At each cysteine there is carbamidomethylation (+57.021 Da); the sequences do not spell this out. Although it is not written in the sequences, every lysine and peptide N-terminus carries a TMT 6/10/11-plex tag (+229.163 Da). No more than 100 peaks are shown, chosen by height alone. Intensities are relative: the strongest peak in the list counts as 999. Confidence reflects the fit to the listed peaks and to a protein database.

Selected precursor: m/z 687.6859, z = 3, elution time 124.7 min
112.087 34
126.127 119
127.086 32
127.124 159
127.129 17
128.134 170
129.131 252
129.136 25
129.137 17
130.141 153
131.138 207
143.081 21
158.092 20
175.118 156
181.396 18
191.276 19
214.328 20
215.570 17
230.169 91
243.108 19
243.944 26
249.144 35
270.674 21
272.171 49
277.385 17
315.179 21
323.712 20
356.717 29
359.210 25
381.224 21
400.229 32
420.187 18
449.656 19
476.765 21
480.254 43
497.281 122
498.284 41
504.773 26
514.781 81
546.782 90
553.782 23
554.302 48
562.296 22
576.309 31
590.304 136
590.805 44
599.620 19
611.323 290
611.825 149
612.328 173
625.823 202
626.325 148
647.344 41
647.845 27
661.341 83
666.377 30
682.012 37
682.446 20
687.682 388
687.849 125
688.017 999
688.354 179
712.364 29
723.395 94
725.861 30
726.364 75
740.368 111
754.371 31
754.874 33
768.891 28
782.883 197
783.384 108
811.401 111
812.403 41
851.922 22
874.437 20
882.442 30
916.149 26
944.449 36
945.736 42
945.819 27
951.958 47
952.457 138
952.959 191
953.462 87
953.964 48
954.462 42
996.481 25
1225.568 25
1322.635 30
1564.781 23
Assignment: ERPAGPGGGGGGAAEGGPPAGR
Confidence: 99%
Modified residues: only the fixed ones
Error: +0.4 ppm
Share of listed intensity explained: 58%
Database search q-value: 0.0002
Observed mass: 2060.036 Da
Order taken from the database: R2-G9, P19-G21
Fragment assignments:
m/z 112.087: imm R-NH3
m/z 126.127: reporter
m/z 127.124: reporter
m/z 127.129: reporter
m/z 128.134: reporter
m/z 129.131: reporter
m/z 129.136: reporter
m/z 129.137: reporter
m/z 130.141: reporter
m/z 131.138: reporter
m/z 143.081: int AA
m/z 158.092: y_1-NH3
m/z 175.118: y_1
m/z 230.169: tag ion
m/z 243.108: int GGGA
m/z 249.144: y_5++
m/z 359.210: b_1
m/z 400.229: y_4
m/z 480.254: y_5-NH3
m/z 497.281: y_5
m/z 498.284: y_5 iso1
m/z 504.773: b_9++
m/z 554.302: y_6
m/z 590.304: b_12++
m/z 590.805: b_12++ iso1
m/z 611.323: y_7
m/z 612.328: y_7 iso1
m/z 625.823: b_13++
m/z 626.325: b_13++ iso1
m/z 661.341: b_14++
m/z 666.377: b_4-NH3
m/z 682.012: precursor-NH3+++
m/z 687.682: precursor+++
m/z 723.395: b_5-NH3
m/z 725.861: b_15++
m/z 740.368: y_8
m/z 754.371: b_16++
m/z 754.874: b_16++ iso1
m/z 782.883: b_17++
m/z 783.384: b_17++ iso1
m/z 811.401: y_9
m/z 812.403: y_9 iso1
m/z 851.922: y_21++
m/z 882.442: y_10
m/z 996.481: y_12

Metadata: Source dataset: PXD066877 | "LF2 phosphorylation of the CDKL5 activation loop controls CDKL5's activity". The sample is from Chlamydomonas reinhardtii. Recorded for this sample: method: TMT 6-plex, Q Exactive Plus. The protease here was trypsin. Fragmented by HCD.